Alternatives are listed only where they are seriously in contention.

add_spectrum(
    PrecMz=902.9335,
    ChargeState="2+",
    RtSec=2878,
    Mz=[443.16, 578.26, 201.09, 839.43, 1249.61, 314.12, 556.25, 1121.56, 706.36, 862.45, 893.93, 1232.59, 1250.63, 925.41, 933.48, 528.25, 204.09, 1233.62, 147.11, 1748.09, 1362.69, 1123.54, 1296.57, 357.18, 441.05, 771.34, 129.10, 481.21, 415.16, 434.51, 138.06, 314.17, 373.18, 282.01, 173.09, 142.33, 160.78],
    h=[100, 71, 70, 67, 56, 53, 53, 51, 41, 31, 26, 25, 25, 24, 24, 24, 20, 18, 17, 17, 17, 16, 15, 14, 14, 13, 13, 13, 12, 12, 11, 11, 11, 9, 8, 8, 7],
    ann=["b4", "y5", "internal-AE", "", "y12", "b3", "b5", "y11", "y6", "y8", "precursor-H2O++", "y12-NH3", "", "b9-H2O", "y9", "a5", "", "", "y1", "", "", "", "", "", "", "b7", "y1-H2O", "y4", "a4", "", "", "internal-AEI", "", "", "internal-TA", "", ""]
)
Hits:
  (pyro)-QMAEIQSTAGVKPSC(cam)SK, probability 0.99
Chemical formula: C74H125N21O27S2
Monoisotopic mass: 1803.8495 Da
Matched intensity: 72%
Cleavages seen: 11 of 16
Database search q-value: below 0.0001
Protein: Neurexin-1 (Nrxn1, Q9CS84)
Organism: Mus musculus
Precursor neutral mass: 1803.852 Da
Residues whose order the peaks leave open: Q1-A3, G10-V11, S14-S16

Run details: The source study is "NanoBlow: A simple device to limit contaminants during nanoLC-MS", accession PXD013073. Organism(s): Mus musculus. Recorded for this sample: material: brain tryptic digest; dose: 100 ng peptide injected. The proteins underwent trypsin digestion. These are HCD spectra acquired on Q Exactive.